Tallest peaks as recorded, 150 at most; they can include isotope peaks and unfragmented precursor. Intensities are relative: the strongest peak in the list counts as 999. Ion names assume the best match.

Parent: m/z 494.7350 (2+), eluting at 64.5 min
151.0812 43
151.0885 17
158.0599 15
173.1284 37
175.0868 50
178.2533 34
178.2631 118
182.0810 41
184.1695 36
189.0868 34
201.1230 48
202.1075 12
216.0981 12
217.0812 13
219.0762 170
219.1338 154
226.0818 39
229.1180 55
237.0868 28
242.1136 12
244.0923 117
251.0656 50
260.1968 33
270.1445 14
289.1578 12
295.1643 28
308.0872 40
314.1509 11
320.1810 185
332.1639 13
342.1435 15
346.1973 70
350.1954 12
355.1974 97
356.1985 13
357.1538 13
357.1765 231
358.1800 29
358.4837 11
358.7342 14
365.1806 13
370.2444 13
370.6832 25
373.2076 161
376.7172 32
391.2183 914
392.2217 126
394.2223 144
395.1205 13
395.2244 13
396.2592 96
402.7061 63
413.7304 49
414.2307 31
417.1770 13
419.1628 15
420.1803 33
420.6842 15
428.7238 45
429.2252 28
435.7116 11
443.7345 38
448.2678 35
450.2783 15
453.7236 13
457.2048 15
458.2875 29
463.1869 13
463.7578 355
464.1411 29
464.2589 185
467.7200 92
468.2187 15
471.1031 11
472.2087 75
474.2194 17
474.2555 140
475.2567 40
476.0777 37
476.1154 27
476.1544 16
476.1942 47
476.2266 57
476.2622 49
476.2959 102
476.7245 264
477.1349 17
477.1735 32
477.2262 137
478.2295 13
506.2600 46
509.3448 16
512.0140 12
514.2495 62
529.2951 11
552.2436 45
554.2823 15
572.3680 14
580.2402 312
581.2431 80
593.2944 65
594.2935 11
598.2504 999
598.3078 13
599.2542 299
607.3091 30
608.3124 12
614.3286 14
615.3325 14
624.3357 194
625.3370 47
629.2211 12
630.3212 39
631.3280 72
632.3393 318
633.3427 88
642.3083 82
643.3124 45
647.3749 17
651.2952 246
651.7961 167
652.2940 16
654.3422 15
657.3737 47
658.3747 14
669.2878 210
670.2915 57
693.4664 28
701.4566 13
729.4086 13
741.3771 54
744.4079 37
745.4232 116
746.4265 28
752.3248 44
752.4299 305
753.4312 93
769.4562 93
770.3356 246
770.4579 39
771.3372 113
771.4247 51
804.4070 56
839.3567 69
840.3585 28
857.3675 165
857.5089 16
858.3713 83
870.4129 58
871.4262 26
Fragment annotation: y2 +SI at 219.13, y3 +T at 320.18, y4 +A at 391.22, y5 +Y at 554.28, b5 at 598.25, b6 +A at 669.29, b7 +T at 770.34, b8 +S at 857.37, y2-18 at 201.12, y4-18 at 373.21, y6-18 at 593.29, b4-18 at 417.18, b5-18 at 580.24, b7-18 at 752.32, b8-18 at 839.36, y4 iso1 at 392.22, b5-18 iso1 at 581.24, y6-18 iso1 at 594.29, b5 iso1 at 599.25, b6 iso1 at 670.29, b7 iso1 at 771.34, b8-18 iso1 at 840.36, b8 iso1 at 858.37
Candidate: ETFGYATSI (prob. 99%)
Cleavages seen: 5 of 8; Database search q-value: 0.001; Source protein: Transmembrane protein 94 (TMEM94, Q12767); Protein positions: 1032-1040; Measured neutral mass: 987.455 Da

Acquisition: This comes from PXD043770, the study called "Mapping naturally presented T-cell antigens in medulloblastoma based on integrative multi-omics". Species of origin: Homo sapiens. Experimental condition: material: brain tumor tissue; clinical group: medulloblastoma; extract: HLA class I immunoprecipitation (W6/32). Note that the peptides were measured with no protease digestion. MS2 spectra: CID, acquired on Orbitrap Fusion Lumos.